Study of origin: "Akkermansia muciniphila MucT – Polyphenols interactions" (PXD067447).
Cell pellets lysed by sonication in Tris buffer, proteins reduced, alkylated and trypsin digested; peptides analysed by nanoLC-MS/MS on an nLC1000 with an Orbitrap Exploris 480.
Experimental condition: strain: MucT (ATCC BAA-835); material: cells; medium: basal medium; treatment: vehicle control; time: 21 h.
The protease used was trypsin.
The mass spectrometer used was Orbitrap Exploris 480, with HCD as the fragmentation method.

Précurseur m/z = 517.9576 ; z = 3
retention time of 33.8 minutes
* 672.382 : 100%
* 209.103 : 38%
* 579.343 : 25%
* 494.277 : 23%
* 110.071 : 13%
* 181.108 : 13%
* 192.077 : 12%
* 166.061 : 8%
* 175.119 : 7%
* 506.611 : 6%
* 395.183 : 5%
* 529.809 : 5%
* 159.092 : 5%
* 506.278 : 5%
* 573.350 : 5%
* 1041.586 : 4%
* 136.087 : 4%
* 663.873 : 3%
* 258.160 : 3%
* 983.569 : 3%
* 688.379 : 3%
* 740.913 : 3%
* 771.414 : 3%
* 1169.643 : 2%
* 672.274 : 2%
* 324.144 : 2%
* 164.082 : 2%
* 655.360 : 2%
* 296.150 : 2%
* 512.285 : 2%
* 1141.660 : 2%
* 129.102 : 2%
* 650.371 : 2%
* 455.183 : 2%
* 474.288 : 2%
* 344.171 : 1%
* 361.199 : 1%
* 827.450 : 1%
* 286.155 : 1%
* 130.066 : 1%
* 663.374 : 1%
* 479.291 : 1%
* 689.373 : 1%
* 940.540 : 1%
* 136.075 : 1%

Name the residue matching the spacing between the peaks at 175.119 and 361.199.
Spacing 186.080 -> tryptophan (W), residue mass 186.079.

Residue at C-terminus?
Arginine, written R.

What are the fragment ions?
  110.07 immonium H
  159.09 immonium W
  175.12 y(1)
  181.11 a(2)
  209.10 b(2)
  258.16 WV-CO internal
  286.16 WV internal
  296.15 HW-CO internal
  324.14 HW internal
  344.17 y(2)-NH3
  361.20 y(2)
  395.18 b(3)
  474.29 y(3)
  494.28 y(11)(3+)
  512.29 prec-NH3(3+)
  529.81 y(8)(2+)
  573.35 y(4)
  579.34 y(9)(2+)
  663.37 y(10)-H2O(2+)
  663.87 y(10)-NH3(2+)
  672.38 y(10)(2+)
  688.38 y(5)
  689.37 b(11)(2+)
  740.91 y(11)(2+)
  827.45 y(6)-NH3
  940.54 y(7)-NH3
  1041.59 y(8)-NH3

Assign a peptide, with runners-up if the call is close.
1) AHWVTLRDVLWR	0.99